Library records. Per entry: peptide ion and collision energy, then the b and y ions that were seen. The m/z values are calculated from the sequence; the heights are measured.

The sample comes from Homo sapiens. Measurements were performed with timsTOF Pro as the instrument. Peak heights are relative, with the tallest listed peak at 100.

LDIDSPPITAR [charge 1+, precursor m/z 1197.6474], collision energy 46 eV
544.261 16 b5+
641.314 18 b6+
654.393 42 y6+
741.425 100 y7+
856.452 76 y8+
952.499 40 b9+
969.536 63 y9+
1023.536 18 b10+

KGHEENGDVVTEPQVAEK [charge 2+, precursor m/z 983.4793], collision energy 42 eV
323.183 78 b3+
347.193 93 y3+
446.261 100 y4+
452.225 51 b4+
574.320 98 y5+
671.372 49 y6+
695.311 94 b6+
800.415 63 y7+
901.463 39 y8+
1099.599 43 y10+
1619.766 18 b15+

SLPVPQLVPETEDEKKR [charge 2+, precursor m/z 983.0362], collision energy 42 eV
298.176 100 b3+
397.245 93 b4+
560.352 58 y4+
735.440 60 b7+
834.508 65 b8+
1131.564 75 y9+
1230.632 18 y10+

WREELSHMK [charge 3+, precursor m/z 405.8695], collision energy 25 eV
278.153 76 y2+
502.244 28 y4+
515.261 100 y8++
601.273 16 b4+
615.328 13 y5+
801.389 47 b6+

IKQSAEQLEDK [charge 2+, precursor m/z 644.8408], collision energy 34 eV
262.140 62 y2+
370.245 27 b3+
391.182 46 y3+
504.266 24 y4+
528.314 24 b5+
632.325 26 y5+
657.357 100 b6+
761.368 47 y6+
785.415 54 b7+
919.437 45 y8+
1047.495 29 y9+